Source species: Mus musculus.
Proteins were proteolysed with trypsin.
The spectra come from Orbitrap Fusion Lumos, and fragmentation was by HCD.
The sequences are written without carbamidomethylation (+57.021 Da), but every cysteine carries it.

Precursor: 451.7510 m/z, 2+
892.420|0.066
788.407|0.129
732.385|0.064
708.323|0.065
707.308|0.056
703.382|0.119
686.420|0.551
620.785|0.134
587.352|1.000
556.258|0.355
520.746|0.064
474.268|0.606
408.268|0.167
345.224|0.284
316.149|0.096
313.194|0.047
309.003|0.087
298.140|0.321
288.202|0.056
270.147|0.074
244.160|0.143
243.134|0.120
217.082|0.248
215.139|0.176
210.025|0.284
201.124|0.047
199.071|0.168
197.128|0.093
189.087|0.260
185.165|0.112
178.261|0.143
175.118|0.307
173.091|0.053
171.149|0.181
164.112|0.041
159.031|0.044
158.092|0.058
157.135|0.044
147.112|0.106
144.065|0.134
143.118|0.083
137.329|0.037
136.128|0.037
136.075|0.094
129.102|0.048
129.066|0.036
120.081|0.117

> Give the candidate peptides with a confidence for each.
DTVIEGLR
Certainty: confident, 99%

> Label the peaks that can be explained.
158.092: y1-NH3 | 175.118: y1 | 189.087: a2 | 199.071: b2-H2O | 201.124: internal-TV | 215.139: internal-IE-CO | 217.082: b2 | 243.134: internal-IE | 288.202: y2 | 298.140: b3-H2O | 316.149: b3 | 345.224: y3 | 474.268: y4 | 587.352: y5 | 686.420: y6

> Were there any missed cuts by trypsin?
Missed cleavages: none.

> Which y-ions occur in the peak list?
y1, y2, y3, y4, y5 and y6.